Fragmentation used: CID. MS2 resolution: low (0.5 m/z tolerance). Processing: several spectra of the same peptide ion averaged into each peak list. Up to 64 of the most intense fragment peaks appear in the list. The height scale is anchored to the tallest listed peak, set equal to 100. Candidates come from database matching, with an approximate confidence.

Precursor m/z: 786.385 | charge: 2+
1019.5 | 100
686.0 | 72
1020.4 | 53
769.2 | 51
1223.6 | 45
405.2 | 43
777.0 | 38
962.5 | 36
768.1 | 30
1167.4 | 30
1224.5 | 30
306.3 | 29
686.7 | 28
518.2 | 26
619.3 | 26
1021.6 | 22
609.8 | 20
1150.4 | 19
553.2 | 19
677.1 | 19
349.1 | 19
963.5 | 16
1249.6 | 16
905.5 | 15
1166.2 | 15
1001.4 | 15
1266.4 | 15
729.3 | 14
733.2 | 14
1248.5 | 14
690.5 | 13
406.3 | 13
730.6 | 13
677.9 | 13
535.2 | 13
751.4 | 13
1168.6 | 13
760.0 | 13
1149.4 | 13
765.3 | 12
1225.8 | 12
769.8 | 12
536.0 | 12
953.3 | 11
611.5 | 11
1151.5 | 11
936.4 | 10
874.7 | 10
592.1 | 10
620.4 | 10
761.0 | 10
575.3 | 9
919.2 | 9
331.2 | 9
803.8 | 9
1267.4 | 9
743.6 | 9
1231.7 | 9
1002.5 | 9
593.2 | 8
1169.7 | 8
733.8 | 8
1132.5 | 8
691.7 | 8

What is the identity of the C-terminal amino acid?
The residue is arginine (R).

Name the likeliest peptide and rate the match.
1) NSFGFGGTNATLVMR	99%

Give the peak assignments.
{"y3 +VMR": 405.2, "y4 +L": 518.2, "y5 +T": 619.3, "y6 +A": 690.5, "y8 +TN": 905.5, "y9 +G": 962.5, "y10 +G": 1019.5, "y12 +GF": 1223.6, "y13^2+ +F": 686.0, "y14^2+ +S": 729.3, "b3 +NSF": 349.1, "b5 +GF": 553.2, "b10": 953.3, "b12 +TL": 1167.4, "b5-H2O": 535.2, "b10-NH3": 936.4, "b12-NH3": 1150.4, "b13-H2O": 1248.5, "b13-NH3": 1249.6, "precursor-H2O^2+": 777.0, "y3 M+1": 406.3, "y5 M+1": 620.4, "y9 M+1": 963.5, "y10 M+1": 1020.4, "b12-NH3 M+1": 1151.5, "b12 M+1": 1168.6, "y12 M+1": 1224.5}

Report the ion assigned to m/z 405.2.
m/z 405.2: y3, the last 3 residues (VMR), charge 1+.

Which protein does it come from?
3-oxoacyl-[acyl-carrier-protein] synthase 1 (fabB, P0A953), residues 388 to 402.

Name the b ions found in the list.
b3, b5, b10 and b12.